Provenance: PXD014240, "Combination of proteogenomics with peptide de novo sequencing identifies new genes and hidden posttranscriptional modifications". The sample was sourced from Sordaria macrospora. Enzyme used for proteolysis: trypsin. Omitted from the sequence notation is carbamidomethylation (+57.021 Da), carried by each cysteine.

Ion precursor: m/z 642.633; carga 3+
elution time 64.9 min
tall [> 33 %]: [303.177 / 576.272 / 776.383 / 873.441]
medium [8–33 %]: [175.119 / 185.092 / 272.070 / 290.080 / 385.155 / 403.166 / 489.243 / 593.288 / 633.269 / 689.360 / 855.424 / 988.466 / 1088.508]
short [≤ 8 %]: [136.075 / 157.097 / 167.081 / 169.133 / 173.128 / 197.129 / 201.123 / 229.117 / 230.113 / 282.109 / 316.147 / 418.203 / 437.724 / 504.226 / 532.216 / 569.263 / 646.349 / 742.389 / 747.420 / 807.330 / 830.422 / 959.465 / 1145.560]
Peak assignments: 175.119 (y1+), 303.177 (y2+), 418.203 (y3+), 489.243 (y4+), 576.272 (y5+), 689.360 (y6+), 776.383 (y7+), 873.441 (y8+), 988.466 (y9+), 290.080 (b2+), 403.166 (b3+), 855.424 (y8-H2O+), 272.070 (b2-H2O+), 385.155 (b3-H2O+), 532.216 (b4-H2O+), 633.269 (b5-H2O+), 807.330 (b7-H2O+), 157.097 (int. PS-CO), 167.081 (int. PS-H2O), 173.128 (int. SL-CO), 185.092 (int. PS), 201.123 (int. SL), 229.117 (int. LD), 316.147 (int. SLD)
Peptide: ECLFTSSLDPSLSADQR
How sure: high, 99%
PTMs: only the fixed ones
Molecular formula: C80H128N22O31S
Theoretical neutral mass: 1924.8837 Da
Intensity explained: 84%
Cleavages seen: 11 of 16
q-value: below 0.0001
Protein's organism: Sordaria macrospora
Neutral mass: 1924.877 Da
Stretches of unproven order: E1-C2, F4-L8